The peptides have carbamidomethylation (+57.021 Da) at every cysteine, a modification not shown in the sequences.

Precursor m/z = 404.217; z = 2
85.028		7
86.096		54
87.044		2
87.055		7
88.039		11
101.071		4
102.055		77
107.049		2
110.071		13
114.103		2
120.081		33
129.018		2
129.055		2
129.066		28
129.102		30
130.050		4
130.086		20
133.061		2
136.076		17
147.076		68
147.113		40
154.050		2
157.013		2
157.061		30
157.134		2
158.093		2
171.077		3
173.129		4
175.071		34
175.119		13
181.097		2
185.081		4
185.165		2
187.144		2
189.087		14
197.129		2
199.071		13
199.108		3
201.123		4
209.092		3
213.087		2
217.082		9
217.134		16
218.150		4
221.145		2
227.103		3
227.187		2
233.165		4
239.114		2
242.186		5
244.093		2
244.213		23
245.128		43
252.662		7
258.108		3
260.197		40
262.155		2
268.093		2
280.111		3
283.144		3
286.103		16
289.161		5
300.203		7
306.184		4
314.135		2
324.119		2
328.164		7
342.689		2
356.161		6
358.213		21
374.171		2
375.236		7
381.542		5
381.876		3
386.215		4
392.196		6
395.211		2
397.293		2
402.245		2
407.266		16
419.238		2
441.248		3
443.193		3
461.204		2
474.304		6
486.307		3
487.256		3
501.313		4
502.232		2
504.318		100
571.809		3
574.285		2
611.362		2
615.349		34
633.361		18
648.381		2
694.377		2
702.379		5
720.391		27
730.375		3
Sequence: SSEPFLK
ID confidence: very strong, 99%
Mods: none; Theoretical neutral mass: 806.4174 Da; Bond coverage: 6 of 6; Observed mass: 806.419 Da; Residues whose order the peaks leave open: none
Fragment matches:
y1: 147.113
y2: 260.197
y3: 407.266
y4: 504.318
y4^2: 252.662
y5: 633.361
y6: 720.391
b2: 175.071
y1-18: 129.102
y1-17: 130.086
y2-18: 242.186
y4-18: 486.307
y5-18: 615.349
y6-18: 702.379
b2-18: 157.061
b3-18: 286.103
a2: 147.076
precursor-18^2: 395.211
SE-28 internal: 189.087
SE-18 internal: 199.071
EP-28 internal: 199.108
EP-18 internal: 209.092
SE internal: 217.082
PF-28 internal: 217.134
EP internal: 227.103
PF internal: 245.128
SEP internal: 314.135
EPF-18 internal: 356.161
PFL internal: 358.213
EPF internal: 374.171
SEPF internal: 461.204
EPFL internal: 487.256
imm L/I: 86.096
imm E: 102.055
imm F: 120.081

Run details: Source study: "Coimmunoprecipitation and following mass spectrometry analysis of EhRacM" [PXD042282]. Organism: Entamoeba histolytica HM-1:IMSS. The sample: strain: HM-1:IMSS; material: trophozoites; genotype: empty vector (pEhEx-HA mock); treatment: DSP crosslinking; medium: BIS medium; extract: anti-HA co-immunoprecipitation eluate. The proteins had been digested by trypsin. Measured on Orbitrap Fusion Lumos.